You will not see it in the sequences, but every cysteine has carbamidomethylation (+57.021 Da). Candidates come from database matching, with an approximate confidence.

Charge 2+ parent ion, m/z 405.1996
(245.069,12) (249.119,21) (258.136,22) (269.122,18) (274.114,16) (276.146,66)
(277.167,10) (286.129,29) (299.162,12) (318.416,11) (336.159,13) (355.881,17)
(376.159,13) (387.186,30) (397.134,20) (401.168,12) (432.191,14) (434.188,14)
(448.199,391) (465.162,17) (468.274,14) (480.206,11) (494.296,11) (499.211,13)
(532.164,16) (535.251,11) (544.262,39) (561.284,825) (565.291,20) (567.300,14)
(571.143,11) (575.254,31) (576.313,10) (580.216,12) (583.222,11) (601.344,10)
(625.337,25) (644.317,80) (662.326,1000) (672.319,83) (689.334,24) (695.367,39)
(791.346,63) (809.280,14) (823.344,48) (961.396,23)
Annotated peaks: 448.199 = y4; 561.284 = y5; 662.326 = y6; 249.119 = b2; 544.262 = y5-NH3; 644.317 = y6-H2O; 387.186 = internal TIGD
Likeliest peptide: FTIGDEK
Probability correct: 0.55
Precursor neutral mass: 808.385 Da

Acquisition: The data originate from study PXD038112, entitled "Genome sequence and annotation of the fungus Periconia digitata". The analysed material came from Periconia digitata. Experimental condition: strain: Y3 (CNCM I-4278); material: mycelium. Digest: trypsin. Data were collected on timsTOF Pro.